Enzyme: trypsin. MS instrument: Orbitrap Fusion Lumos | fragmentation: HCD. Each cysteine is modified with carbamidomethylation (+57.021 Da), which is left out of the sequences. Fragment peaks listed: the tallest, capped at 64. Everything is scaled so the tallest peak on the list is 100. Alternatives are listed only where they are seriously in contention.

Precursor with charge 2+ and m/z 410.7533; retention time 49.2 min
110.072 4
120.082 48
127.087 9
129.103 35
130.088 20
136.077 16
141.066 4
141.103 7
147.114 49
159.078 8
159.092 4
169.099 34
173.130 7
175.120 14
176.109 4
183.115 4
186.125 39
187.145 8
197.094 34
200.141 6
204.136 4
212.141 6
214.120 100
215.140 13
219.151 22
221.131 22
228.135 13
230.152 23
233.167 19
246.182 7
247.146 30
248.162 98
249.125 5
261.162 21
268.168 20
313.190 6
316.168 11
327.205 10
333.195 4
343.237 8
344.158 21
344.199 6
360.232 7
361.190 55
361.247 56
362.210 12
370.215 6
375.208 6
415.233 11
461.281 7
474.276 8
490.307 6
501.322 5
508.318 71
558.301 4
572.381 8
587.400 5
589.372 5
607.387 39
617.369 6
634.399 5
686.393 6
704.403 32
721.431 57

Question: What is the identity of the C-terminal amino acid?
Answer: K (lysine).

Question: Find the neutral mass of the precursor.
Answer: 819.492 Da [(m/z − 1.00728) × 2].

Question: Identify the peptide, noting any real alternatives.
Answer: VNVFLTK
Match confidence: 99%

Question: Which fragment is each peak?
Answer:
imm(F) 120.08
y1-H2O 129.10
y1-NH3 130.09
y1 147.11
a2 186.13
internal LT-CO 187.15
b2-NH3 197.09
b2 214.12
internal LT 215.14
internal VF-CO 219.15
y2-H2O 230.15
internal FL-CO 233.17
internal VF 247.15
y2 248.16
internal FL 261.16
b3 313.19
y3-H2O 343.24
internal FLT-H2O 344.20
internal VFL 360.23
internal NVF 361.19
y3 361.25
internal FLT 362.21
internal VFLT 461.28
internal NVFL 474.28
y4-H2O 490.31
y4 508.32
y5-H2O 589.37
y5 607.39
y6-NH3 704.40
y6 721.43

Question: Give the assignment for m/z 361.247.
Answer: The signal at m/z 361.247 corresponds to y3, namely the last 3 residues (LTK), charge 1+.

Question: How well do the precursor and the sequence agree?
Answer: Expected m/z 410.7500; deviation +8.0 ppm.

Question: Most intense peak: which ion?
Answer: m/z 214.120 = b2; the first 2 residues (VN), charge 1+.